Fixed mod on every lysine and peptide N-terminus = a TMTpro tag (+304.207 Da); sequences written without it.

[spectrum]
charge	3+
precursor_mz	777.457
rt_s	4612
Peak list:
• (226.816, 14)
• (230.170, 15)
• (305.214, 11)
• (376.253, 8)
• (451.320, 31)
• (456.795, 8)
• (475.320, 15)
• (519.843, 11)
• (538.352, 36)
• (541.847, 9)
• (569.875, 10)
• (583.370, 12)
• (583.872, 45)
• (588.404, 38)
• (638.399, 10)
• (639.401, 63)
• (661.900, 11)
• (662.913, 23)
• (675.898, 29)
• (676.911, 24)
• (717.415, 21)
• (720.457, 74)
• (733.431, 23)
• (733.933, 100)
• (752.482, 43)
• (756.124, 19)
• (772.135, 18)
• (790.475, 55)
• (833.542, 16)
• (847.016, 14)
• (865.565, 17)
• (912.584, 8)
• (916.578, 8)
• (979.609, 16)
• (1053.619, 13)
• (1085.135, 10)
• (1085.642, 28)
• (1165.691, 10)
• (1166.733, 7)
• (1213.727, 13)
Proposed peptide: AVIPVAGLGMHM[+15.9949]LPATK 99%
Modifications: oxidation on M12; Monoisotopic mass: 2329.3511 Da; Intensity explained: 29%; Backbone bonds with an ion: 9 of 16; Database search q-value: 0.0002
Peaks accounted for:
m/z 305.214: intact tag
m/z 376.253: b1
m/z 451.320: y1
m/z 475.320: b2
m/z 588.404: b3
m/z 675.898: b11 2+
m/z 720.457: y4
m/z 756.124: parent-CH4SO 3+
m/z 833.542: y5
m/z 912.584: b7
m/z 916.578: y6-CH4SO
m/z 1213.727: b10
Looks chimeric with: KLSTQWNLLTSK [z=3] - y2 538.352, y3 639.401, y4 752.482, y5 865.565, y6 979.609, y7 1165.691, b5 1166.733

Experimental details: Digestion was done with trypsin. Run on Orbitrap Fusion Lumos.